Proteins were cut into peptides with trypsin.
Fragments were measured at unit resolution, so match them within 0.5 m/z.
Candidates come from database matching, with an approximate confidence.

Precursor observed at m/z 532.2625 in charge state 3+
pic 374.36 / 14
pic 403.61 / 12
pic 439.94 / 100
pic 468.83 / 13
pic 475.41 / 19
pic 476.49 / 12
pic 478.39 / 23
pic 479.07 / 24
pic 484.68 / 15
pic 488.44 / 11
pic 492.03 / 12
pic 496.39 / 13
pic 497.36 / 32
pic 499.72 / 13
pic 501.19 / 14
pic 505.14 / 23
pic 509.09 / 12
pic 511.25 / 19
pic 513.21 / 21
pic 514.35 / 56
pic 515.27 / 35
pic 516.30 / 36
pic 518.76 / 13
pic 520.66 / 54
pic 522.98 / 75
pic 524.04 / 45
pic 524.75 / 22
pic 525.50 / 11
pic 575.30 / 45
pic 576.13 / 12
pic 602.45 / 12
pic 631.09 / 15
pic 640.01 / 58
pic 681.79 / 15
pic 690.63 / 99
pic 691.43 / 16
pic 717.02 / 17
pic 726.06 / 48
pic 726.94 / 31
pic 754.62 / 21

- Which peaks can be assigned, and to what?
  {"y4": 374.36, "y8²⁺": 403.61, "b10²⁺": 468.83, "y10²⁺": 496.39, "y12²⁺": 575.30, "y13²⁺": 640.01, "y14²⁺": 690.63, "y15²⁺": 726.06, "y16²⁺": 754.62}

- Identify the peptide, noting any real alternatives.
    SGATETGGKM(ox)EGVVAGK (prob. 0.99)

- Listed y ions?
  y4, y8, y10, y12, y13, y14, y15 and y16.

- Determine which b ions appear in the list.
  b10.

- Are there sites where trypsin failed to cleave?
  Missed sites: 1, after K9.